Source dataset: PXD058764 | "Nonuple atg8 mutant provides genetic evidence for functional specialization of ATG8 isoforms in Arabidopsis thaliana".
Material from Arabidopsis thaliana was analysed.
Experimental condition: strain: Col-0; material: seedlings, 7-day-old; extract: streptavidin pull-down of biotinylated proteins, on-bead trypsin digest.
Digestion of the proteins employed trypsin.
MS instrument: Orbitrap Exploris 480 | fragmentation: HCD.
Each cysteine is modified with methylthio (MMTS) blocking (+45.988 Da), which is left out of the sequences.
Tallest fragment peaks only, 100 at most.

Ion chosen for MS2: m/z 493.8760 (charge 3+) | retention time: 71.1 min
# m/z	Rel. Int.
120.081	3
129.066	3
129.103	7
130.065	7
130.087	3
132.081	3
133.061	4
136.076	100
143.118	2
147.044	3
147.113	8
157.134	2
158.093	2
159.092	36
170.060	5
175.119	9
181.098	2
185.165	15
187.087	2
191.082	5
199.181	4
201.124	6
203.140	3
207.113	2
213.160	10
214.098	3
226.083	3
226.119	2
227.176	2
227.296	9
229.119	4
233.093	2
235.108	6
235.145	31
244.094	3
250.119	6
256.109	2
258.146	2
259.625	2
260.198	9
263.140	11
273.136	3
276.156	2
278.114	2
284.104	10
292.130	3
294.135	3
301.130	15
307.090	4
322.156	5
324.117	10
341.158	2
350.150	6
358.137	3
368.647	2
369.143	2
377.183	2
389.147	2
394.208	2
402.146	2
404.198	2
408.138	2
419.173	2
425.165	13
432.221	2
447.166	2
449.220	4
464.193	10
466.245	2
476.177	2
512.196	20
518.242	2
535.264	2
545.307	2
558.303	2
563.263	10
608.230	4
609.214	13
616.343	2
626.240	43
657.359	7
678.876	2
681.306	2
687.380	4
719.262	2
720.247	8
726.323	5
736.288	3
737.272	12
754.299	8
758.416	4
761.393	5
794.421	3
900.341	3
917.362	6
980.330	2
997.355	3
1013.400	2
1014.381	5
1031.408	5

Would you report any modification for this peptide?
No, there is none to report.

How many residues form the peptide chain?
11 residues.

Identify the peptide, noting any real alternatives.
VYWNYQNSTCR [99%]

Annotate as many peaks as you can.
Imm-Y 136.076 | y5 626.240 | Imm-W 159.092 | a2 235.145 | y4 512.196 | internal WN 301.130 | y3 425.165 | y5-NH3 609.214 | y6-NH3 737.272 | b2 263.140 | y2 324.117 | b4 563.263 | internal YWN 464.193 | y1 175.119 | y6 754.299 | internal NY-CO 250.119 | internal YW 350.150 | y7 917.362 | y8 1031.408 | internal YW-CO 322.156 | y8-NH3 1014.381 | b5 726.323 | y2-NH3 307.090 | y5-H2O 608.230 | b3 449.220 | internal YQ 292.130 | internal WN-CO 273.136 | y7-NH3 900.341 | y6-H2O 736.288 | internal NY 278.114 | y6-NH3^2+ 369.143 | y1-NH3 158.093 | y8-H2O 1013.400 | y6-H2O^2+ 368.647 | y3-NH3 408.138 | a4 535.264

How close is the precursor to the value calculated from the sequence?
Referenced to the computed m/z of 493.8763, the error is -0.6 ppm.

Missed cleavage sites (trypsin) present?
No missed sites.